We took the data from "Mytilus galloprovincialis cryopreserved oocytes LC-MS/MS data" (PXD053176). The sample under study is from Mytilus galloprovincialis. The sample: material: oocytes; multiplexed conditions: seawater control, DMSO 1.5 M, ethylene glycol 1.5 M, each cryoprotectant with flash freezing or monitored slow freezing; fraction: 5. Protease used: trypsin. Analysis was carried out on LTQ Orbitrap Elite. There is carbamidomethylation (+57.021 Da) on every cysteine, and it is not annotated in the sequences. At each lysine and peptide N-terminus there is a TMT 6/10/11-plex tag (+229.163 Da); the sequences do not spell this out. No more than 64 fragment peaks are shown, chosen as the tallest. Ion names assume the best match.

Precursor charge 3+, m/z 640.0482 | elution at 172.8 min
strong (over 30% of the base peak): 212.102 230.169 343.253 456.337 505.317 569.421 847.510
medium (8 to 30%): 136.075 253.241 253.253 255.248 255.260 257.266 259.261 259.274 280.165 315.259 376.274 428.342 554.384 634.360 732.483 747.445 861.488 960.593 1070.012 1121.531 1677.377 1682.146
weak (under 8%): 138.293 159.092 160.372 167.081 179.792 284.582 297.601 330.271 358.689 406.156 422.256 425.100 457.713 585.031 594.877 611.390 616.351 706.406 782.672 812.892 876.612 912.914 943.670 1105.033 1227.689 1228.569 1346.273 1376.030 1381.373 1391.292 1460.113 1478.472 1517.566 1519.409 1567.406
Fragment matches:
  136.075 imm(Y)
  212.102 internal-PN
  230.169 cleaved tag
  315.259 a1+
  343.253 b1+
  376.274 y1+
  428.342 a2+
  456.337 b2+
  505.317 y2+
  569.421 b3+
  616.351 y3-H2O+
  634.360 y3+
  732.483 b4+
  747.445 y4+
  847.510 b5+
  861.488 y5+
  960.593 b6+
First choice: LIIYDLPNLEEK
Certainty: 99%
Could also be: nothing close
Mods: only the fixed ones
Molecular formula: C84[13C]8H150N16[15N]2O25
Calculated monoisotopic mass: 1917.1229 Da
Matched intensity: 54%
Bond coverage: 11 of 11
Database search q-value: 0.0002
Taxon: Mytilus galloprovincialis
Neutral mass: 1917.123 Da